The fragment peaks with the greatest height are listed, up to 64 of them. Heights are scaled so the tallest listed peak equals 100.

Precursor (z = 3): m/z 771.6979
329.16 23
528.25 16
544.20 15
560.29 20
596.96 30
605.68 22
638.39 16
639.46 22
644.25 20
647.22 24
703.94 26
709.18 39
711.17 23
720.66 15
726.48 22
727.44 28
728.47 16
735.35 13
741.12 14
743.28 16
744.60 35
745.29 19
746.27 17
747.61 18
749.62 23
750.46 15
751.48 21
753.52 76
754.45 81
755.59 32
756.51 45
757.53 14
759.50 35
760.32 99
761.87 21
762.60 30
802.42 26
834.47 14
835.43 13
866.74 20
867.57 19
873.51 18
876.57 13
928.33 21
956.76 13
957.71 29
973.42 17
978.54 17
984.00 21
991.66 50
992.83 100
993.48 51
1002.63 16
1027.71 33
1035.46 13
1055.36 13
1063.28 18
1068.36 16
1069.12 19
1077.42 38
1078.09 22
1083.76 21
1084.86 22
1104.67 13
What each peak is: 329.16 is y3+ +PGR, 644.25 is y6+ +DEA, 745.29 is y7+ +T, 802.42 is y8+ +G, 726.48 is b9+, 647.22 is b14++, 756.51 is b16++ +FA, 957.71 is b20++, 992.83 is b21++ +A, 873.51 is y9+ or b10+
Interpretation: AVAAGADAVM[+15.9949]LGSYFAGTDEAPGR [0.90]
Mods: oxidation on M10
Explained intensity: 19%
Cleavages seen: 7 of 23
Source protein: Inosine-5'-monophosphate dehydrogenase (guaB, A0A6C0UX39)
Position in protein: 360-383
Observed mass: 2312.072 Da

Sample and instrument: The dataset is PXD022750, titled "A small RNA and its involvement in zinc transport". The specimen is from Haloferax volcanii. The digesting enzyme was trypsin. Setup: LTQ Orbitrap Velos, CID. Fragment tolerance: 0.5 m/z.